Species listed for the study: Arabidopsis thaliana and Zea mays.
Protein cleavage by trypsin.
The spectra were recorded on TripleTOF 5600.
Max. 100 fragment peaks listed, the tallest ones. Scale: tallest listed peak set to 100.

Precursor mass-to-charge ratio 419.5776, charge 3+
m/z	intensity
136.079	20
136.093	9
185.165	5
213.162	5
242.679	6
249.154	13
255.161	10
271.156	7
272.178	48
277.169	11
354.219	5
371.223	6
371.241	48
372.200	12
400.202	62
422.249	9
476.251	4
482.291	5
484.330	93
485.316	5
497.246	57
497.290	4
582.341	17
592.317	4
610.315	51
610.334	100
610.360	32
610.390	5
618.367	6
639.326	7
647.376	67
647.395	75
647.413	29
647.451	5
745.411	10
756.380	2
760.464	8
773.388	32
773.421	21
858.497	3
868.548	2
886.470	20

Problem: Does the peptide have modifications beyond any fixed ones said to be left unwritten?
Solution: Negative.

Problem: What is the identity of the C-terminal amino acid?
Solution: R, arginine.

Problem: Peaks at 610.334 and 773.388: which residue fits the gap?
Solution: A difference of 163.054 is observed; it matches tyrosine (Y), residue mass 163.063.

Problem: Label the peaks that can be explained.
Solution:
ion	m/z
b2++	136.079
int LV-CO	185.165
int LV	213.162
b2	271.156
y2	272.178
y3-NH3	354.219
y3	371.241
a3	372.200
b3	400.202
y4	484.330
b4	497.246
a5	582.341
b5-H2O	592.317
b5	610.334
y5	647.395
a6	745.411
b6-NH3	756.380
y6	760.464
b6	773.388
a7	858.497
b7	886.470

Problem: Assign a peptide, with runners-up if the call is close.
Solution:
  RNEPLYLVPR 99%

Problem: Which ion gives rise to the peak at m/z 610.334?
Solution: For m/z 610.334, the assignment is b5: the first 5 residues (RNEPL), charge 1+.